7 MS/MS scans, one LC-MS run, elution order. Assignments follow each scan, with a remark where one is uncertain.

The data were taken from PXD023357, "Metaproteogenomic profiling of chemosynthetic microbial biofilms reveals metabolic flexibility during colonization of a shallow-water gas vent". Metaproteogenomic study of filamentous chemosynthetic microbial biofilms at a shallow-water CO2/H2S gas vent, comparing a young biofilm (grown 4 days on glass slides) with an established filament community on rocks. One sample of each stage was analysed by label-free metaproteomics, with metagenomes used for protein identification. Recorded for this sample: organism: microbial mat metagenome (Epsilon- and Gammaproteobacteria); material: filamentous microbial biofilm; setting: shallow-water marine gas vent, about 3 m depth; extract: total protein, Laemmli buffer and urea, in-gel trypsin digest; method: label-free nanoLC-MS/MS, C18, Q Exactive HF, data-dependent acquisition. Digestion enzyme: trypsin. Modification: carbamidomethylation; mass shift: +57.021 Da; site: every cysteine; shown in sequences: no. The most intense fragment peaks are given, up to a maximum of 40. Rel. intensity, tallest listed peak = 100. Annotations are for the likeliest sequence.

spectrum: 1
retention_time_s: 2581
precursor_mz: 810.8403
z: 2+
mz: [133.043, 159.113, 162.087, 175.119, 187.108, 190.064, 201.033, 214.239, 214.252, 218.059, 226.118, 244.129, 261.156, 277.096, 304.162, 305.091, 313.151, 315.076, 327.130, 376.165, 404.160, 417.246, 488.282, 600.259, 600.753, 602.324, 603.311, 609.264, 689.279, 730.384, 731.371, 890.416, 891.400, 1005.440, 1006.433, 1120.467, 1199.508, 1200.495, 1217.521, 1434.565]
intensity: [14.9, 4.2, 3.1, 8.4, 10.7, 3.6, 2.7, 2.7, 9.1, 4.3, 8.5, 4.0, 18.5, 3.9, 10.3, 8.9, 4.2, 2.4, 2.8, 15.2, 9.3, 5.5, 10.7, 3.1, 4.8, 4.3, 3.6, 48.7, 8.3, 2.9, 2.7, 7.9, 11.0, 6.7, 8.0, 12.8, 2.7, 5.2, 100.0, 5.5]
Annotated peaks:
1217.521,y10
609.264,y10(2+)
376.165,a4
133.043,Imm-C(cam)
1120.467,y9
187.108,b2
488.282,y4
304.162,y2
404.160,b4
305.091,int SGC
226.118,b3-H2O
175.119,y1
689.279,y11(2+)
890.416,y7
1005.440,y8
417.246,y3
1434.565,y12
1200.495,y10-NH3
600.753,y10-NH3(2+)
218.059,int GC
602.324,y5
159.113,a2
244.129,b3
190.064,int GC-CO
600.259,y10-H2O(2+)
730.384,y6
1199.508,y10-H2O
Best hit: VSGCPN(+0.98)DCQNAIER
Match probability: 65%
Next best: VSGCPNDCQN(+0.98)AIER (20%); VSGCPNDCQ(+0.98)NAIER (10%)

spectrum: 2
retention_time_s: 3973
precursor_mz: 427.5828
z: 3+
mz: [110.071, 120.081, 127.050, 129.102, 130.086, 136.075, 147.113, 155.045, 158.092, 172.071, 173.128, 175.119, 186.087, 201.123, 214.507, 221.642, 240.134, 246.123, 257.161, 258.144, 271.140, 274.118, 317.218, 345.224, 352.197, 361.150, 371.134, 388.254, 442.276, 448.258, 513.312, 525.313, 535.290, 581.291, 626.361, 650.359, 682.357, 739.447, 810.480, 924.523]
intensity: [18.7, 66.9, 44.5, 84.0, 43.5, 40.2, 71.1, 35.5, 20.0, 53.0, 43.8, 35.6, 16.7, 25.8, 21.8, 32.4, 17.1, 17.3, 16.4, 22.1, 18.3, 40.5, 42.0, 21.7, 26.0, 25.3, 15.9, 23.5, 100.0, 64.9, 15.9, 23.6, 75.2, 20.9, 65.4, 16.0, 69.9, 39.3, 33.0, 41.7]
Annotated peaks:
442.276,y4
120.081,Imm-F
136.075,Imm-Y
175.119,y1
221.642,y4(2+)
345.224,y3
158.092,y1-NH3
240.134,int AAP
257.161,y5(2+)
513.312,y5
Best hit: KVYFASAAPAVR isolated at M+1
Match probability: 60%

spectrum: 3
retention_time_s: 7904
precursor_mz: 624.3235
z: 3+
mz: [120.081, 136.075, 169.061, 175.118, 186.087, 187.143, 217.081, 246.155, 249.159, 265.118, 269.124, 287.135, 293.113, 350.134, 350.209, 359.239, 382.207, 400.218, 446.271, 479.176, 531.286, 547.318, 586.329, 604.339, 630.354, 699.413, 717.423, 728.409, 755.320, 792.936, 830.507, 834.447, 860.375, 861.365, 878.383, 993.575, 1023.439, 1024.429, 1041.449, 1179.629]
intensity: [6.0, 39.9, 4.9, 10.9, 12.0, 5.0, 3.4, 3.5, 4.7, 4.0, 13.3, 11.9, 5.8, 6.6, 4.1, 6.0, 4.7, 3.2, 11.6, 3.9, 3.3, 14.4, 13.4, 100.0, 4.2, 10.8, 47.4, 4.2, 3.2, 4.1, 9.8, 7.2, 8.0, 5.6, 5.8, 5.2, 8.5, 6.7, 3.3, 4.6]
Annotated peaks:
604.339,y6
717.423,y7
136.075,Imm-Y
547.318,y5
586.329,y6-H2O
269.124,b3-H2O
186.087,b2
287.135,b3
446.271,y4
175.118,y1
699.413,y7-H2O
830.507,y8
1023.439,b9-H2O
860.375,b8-H2O
1024.429,b9-NH3
350.134,int YEG
359.239,y3
878.383,b8
293.113,int YE
861.365,b8-NH3
993.575,y9
169.061,b2-NH3
382.207,b4-H2O
1179.629,y11
350.209,y7-H2O(2+)
265.118,int YE-CO
479.176,int YEGE
246.155,y2
1041.449,b9
400.218,b4
Best hit: ANTIYEGEYLLGTSIAR
Match probability: 99%
Modifications: none
Calculated monoisotopic mass: 1869.9472 Da
Mass error: +0.8 ppm
Intensity explained: 90%
Order taken from the database: A1-N2, Y5-E6, G7-E8

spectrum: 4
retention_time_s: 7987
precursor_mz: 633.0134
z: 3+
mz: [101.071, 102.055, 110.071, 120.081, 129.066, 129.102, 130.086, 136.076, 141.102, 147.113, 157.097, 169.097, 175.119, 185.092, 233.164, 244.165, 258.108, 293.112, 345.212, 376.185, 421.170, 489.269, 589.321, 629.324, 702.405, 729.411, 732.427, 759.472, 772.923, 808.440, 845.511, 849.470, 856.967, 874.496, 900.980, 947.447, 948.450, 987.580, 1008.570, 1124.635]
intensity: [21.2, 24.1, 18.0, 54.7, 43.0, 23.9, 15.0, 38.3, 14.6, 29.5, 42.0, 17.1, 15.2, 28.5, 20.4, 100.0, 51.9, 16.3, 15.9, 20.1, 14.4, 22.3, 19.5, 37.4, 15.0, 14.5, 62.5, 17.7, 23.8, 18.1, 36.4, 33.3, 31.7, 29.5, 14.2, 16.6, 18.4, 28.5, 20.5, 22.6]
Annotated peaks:
120.081,Imm-F
157.097,a2
856.967,y16(2+)
874.496,y8
185.092,b2
987.580,y9
772.923,y14(2+)
1124.635,y10
808.440,y15(2+)
110.071,Imm-H
759.472,y7
175.119,y1
Best hit: PSPATTFAHLDATLVLSR
Match probability: 90%
Modifications: none
Calculated monoisotopic mass: 1896.0105 Da
Mass error: +4.1 ppm
Intensity explained: 30%
Order taken from the database: P1-S2, T5-A8, A12-S17

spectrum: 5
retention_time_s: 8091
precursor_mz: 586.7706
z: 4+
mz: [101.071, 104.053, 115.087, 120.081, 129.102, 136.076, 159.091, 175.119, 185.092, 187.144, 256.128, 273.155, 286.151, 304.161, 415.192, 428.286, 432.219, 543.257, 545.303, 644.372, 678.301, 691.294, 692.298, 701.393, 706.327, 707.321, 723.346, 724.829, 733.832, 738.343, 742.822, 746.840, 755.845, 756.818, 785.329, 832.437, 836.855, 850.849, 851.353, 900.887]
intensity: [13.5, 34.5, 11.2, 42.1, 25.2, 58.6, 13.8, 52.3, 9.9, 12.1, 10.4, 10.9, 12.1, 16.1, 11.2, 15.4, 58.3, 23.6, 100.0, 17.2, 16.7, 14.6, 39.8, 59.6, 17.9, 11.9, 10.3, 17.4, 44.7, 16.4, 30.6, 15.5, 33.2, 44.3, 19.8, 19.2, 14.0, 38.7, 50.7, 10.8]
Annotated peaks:
545.303,y4
701.393,y6
136.076,Imm-Y
432.219,y3
175.119,y1
104.053,Imm-M
755.845,y13(2+)
543.257,b6
832.437,y7
706.327,b7
644.372,y5
304.161,y2
746.840,y13-H2O(2+)
101.071,Imm-Q
286.151,y2-H2O
707.321,y12(2+)
415.192,y3-NH3
273.155,y4(2+)
256.128,int PSA
185.092,int PS
Best hit: MPSAVGYQPTLAEEMGVLQER and a calcium ion in place of two protons (+37.947 Da), position not fixed by the fragments
Match probability: 90%

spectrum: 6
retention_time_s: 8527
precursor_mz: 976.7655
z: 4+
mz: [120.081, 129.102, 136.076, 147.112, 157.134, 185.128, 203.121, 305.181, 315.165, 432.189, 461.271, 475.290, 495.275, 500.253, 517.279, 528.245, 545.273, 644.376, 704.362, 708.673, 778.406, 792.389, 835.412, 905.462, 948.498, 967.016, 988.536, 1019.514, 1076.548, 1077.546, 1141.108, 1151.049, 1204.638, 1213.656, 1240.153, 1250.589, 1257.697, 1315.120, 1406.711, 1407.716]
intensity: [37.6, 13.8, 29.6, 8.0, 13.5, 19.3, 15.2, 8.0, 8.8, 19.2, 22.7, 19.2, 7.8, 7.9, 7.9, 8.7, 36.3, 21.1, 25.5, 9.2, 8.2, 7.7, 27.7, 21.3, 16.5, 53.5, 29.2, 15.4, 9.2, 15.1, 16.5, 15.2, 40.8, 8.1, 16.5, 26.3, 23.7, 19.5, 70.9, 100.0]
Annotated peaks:
967.016,y19(2+)
1204.638,y24(2+)
120.081,Imm-F
136.076,Imm-Y
835.412,y9
1257.697,y13
461.271,y5
905.462,b8
185.128,int AL
948.498,y10
1240.153,y25(2+)
1019.514,b10
129.102,y1-H2O
157.134,int AL-CO
315.165,int GIGS
147.112,y1
305.181,y3
792.389,b7
Best hit: STFDKNVIGGIGSFAGAYALPTGYKEPVILSATDGVGTK isolated at M+2
Match probability: 90%
Modifications: none
Calculated monoisotopic mass: 3901.0149 Da
Intensity explained: 44%
Order taken from the database: S1-V7, I11-F14, G16-L20, P21-E26, P27-I29, S31-D34, G35-V36, G37-T38

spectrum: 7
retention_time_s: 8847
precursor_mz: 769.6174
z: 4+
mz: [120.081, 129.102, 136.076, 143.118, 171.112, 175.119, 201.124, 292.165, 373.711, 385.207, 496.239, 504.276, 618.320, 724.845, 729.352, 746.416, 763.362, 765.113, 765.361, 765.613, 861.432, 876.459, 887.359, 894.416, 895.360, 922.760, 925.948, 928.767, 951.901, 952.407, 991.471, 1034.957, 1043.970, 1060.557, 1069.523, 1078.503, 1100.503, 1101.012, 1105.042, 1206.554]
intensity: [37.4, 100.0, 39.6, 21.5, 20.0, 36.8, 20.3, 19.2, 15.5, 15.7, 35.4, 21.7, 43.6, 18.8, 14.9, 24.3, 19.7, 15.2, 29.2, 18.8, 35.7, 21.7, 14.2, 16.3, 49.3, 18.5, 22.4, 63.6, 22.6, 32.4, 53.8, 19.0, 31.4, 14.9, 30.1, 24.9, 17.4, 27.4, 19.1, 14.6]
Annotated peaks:
928.767,y24(3+)
895.360,y15(2+)
618.320,y5
136.076,Imm-Y
175.119,y1
861.432,y7
952.407,y16(2+) M+1
1043.970,y18(2+)
765.361,parent-NH3(4+)
1101.012,y19(2+) M+1
746.416,y6
951.901,y16(2+)
504.276,y4
876.459,b7
143.118,int LG-CO
201.124,int LS
171.112,int LG
763.362,b6
292.165,b2
1034.957,b18-NH3(2+)
724.845,y12(2+)
765.613,parent-NH3(4+) M+1
1100.503,y19(2+)
373.711,y6(2+)
765.113,parent-H2O(4+)
1060.557,b9
1206.554,y10
Best hit: YKDLQDIIAILGMDELSEEDKNTVER with a calcium ion in place of two protons (+37.947 Da) (unlocalised)
Match probability: 90%